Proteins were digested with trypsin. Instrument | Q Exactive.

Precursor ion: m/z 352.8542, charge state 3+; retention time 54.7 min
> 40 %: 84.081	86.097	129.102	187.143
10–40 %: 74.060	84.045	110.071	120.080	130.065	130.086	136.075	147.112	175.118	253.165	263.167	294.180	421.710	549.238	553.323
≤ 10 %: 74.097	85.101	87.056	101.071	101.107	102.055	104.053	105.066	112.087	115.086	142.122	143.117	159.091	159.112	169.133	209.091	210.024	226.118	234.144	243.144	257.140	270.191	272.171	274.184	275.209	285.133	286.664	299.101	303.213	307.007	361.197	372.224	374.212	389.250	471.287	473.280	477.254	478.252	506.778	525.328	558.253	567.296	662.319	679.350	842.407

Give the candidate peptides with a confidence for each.
TIYNRDFK
Estimated probability: 99%

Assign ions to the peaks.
[(74.060, "y1++"), (84.081, "K-NH3 immonium"), (86.097, "L/I immonium"), (87.056, "N immonium"), (101.107, "K immonium"), (112.087, "R-NH3 immonium"), (120.080, "F immonium"), (129.102, "y1-H2O"), (130.086, "y1-NH3"), (136.075, "Y immonium"), (147.112, "y1"), (187.143, "a2"), (294.180, "y2"), (421.710, "y6++"), (478.252, "y7++"), (549.238, "int. YNRD"), (662.319, "y5-NH3"), (679.350, "y5"), (842.407, "y6")]

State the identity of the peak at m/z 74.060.
m/z 74.060 corresponds to y1++, i.e. the last residue (K), charge 2+.